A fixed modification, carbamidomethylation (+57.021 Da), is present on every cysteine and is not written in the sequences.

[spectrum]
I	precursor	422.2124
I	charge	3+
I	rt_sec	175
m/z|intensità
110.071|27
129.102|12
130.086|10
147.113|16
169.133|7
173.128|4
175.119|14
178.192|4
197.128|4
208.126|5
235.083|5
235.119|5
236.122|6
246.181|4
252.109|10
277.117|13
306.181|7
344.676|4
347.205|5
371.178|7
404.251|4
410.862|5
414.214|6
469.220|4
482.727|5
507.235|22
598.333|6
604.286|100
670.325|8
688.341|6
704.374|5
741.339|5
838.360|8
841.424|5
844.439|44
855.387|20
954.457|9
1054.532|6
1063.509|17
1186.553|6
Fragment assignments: 175.119 [y1 +R], 347.205 [y3 +AT], 507.235 [y4 +C], 604.286 [y5 +P], 741.339 [y6 +H], 371.178 [y6^2], 855.387 [y7 +N], 954.457 [y8 +V], 838.360 [y7-NH3], 469.220 [y8-NH3^2], 169.133 [int(PV-CO)], 197.128 [int(PV)], 235.119 [int(HP)], 252.109 [int(NH)], 110.071 [immonium H]
Candidates, best first:
1) NPVVNHPCATR (0.99)
Modifications: only the fixed ones; Calculated mass: 1263.6142 Da; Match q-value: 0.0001; Neutral mass: 1263.615 Da; Residues whose order the peaks leave open: N1-V3, A9-T10

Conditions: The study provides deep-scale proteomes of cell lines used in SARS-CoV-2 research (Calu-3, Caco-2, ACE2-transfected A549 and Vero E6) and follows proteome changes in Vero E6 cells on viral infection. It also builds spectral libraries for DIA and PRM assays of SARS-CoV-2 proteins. Protease: trypsin. The instrument was Orbitrap Fusion Lumos.